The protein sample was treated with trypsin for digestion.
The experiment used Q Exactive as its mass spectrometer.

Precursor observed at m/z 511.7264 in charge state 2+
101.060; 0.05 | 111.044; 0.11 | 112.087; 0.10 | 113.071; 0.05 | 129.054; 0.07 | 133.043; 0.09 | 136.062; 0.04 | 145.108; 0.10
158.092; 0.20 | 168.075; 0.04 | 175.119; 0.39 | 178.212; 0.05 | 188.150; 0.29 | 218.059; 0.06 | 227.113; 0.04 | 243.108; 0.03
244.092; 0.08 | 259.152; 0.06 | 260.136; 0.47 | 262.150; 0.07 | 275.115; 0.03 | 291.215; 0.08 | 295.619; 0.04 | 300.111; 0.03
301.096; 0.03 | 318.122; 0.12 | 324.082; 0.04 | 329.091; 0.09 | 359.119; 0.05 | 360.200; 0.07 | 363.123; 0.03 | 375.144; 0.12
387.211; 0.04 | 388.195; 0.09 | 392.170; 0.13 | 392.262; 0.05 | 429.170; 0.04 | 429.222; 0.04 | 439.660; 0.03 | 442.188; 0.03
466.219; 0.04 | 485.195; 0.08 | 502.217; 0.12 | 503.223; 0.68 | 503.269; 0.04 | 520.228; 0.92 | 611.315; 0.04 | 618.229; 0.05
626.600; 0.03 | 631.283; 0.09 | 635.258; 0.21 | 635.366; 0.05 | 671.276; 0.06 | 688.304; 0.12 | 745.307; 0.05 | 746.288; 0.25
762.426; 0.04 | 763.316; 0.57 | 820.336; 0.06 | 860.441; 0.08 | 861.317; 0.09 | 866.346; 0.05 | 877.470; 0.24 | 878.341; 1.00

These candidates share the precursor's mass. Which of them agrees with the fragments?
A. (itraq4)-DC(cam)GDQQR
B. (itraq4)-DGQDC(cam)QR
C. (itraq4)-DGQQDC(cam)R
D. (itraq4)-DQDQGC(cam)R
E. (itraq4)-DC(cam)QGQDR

(D)

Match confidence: 99%
Fragment ions:
- 520.228: y4
- 503.223: b3
- 763.316: y6
- 260.136: b1
- 175.119: y1
- 746.288: y6-NH3
- 635.258: y5
- 158.092: y1-NH3
- 392.170: y3
- 318.122: y2-NH3
- 375.144: y3-NH3
- 688.304: b5
- 502.217: y4-H2O
- 112.087: imm(R-NH3)
- 145.108: tag ion
- 133.043: imm(C(cam))
- 631.283: b4
- 388.195: b2
- 244.092: internal QD
- 360.200: a2
- 671.276: b5-NH3
- 218.059: internal GC(cam)
- 745.307: y6-H2O
- 618.229: y5-NH3
- 429.170: internal QDQG